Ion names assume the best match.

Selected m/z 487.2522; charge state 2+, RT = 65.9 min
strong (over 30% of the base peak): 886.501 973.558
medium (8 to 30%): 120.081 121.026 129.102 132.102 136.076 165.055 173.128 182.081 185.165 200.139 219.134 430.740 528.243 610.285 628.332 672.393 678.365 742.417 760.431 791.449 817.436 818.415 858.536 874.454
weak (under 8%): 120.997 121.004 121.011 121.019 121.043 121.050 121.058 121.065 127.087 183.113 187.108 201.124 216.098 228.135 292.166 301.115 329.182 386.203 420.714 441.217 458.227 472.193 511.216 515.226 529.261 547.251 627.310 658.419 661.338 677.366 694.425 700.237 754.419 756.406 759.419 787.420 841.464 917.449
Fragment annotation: 132.102 [y1]; 219.134 [y2]; 228.135 [b2]; 528.243 [b5]; 627.310 [b6]; 201.124 [y2-H2O]; 329.182 [y3-H2O]; 511.216 [b5-NH3]; 610.285 [b6-NH3]; 200.139 [a2]
Candidate peptides:
#1 NLADNVQSI 99%
Modifications: none | Monoisotopic mass: 972.4876 Da | Error: +2.3 ppm | Matched intensity: 16% | Bonds covered: 5 of 8 | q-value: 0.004 | Stretches of unproven order: N1-L2, A3-N5

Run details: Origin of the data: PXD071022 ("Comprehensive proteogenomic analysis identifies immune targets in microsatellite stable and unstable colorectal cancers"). The biological material was derived from Homo sapiens. Recorded for this sample: material: primary tumor tissue (colon); clinical group: colorectal adenocarcinoma; extract: HLA class I peptides (W6/32 immunoprecipitation). Enzyme: none (no digestion step). Instrument | Orbitrap Ascend.